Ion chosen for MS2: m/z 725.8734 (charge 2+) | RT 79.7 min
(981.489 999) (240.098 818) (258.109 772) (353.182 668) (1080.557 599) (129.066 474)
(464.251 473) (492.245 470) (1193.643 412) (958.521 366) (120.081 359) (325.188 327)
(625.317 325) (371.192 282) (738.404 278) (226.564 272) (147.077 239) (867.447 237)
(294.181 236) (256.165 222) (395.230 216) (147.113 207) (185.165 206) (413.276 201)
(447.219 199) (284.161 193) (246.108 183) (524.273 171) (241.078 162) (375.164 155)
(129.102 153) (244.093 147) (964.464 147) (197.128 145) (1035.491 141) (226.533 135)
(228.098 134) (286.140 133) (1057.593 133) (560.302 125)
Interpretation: EQLVNELTETFK
How sure: high, 99%
Close rivals: none close
Modifications: none; Error: -2.0 ppm; Bonds covered: 10 of 11; Protein match: Large ribosomal subunit protein uL10 (rplJ, H9UF11); Measured neutral mass: 1449.732 Da; Residues whose order the peaks leave open: E1-Q2
Fragment annotation: {"120.081": "immonium F", "129.102": "y1-H2O", "147.113": "y1", "240.098": "b2-H2O", "244.093": "internal-NE", "258.109": "b2", "294.181": "y2", "353.182": "b3-H2O", "371.192": "b3", "395.230": "y3", "524.273": "y4", "625.317": "y5", "738.404": "y6", "867.447": "y7", "964.464": "y8-NH3", "981.489": "y8", "1080.557": "y9", "1193.643": "y10"}

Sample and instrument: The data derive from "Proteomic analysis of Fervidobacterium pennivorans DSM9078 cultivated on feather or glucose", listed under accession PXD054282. Biological source: Fervidobacterium pennivorans DSM 9078. Experimental condition: strain: DSM 9078; genome: CP003260. The proteins underwent trypsin digestion. The instrument in this experiment was Orbitrap Exploris 480.